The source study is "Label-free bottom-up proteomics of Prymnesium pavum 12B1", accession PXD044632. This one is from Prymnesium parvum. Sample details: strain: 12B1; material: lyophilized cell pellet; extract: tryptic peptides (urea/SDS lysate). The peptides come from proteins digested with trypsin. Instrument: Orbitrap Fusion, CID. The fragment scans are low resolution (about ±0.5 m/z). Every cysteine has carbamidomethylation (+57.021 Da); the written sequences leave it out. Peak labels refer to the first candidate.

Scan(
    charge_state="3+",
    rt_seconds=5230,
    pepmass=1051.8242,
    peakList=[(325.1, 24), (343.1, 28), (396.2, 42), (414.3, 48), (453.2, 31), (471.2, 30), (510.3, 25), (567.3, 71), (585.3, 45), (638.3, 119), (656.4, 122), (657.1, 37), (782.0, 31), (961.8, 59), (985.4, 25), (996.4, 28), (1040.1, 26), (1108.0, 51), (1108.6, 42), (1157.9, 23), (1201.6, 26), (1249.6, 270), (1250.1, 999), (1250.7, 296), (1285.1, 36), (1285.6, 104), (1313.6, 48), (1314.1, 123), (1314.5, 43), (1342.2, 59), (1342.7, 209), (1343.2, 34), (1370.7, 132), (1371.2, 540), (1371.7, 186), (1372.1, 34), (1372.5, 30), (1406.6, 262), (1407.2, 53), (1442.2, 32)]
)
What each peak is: 343.1 -> b4, 396.2 -> b5-H2O, 414.3 -> b5, 453.2 -> b6-H2O, 471.2 -> b6, 510.3 -> b7-H2O, 567.3 -> b8-H2O, 585.3 -> b8, 638.3 -> b9-H2O, 656.4 -> b9, 961.8 -> y29³⁺, 985.4 -> y30³⁺, 1108.0 -> y20²⁺, 1157.9 -> y21²⁺, 1250.1 -> y23²⁺, 1285.1 -> y24²⁺, 1314.1 -> y25²⁺, 1342.2 -> y26²⁺, 1370.7 -> y27²⁺, 1406.6 -> y28²⁺
Best hit: EAAAAGGGAPSVCCLACAGGIKDNTVSFTNVK
Confidence: 90%
Modified residues: only the fixed ones
Elemental formula: C130H213N39O46S3
Calculated monoisotopic mass: 3152.4689 Da
Precursor mass error: -5.7 ppm
Share of listed intensity explained: 53%
Cleavages seen: 10 of 31
Protein: EF-hand domain-containing protein (AB1Y20_020672, A0AB34JY38)
Residues: 133-164
Organism: Prymnesium parvum
Measured neutral mass: 3152.451 Da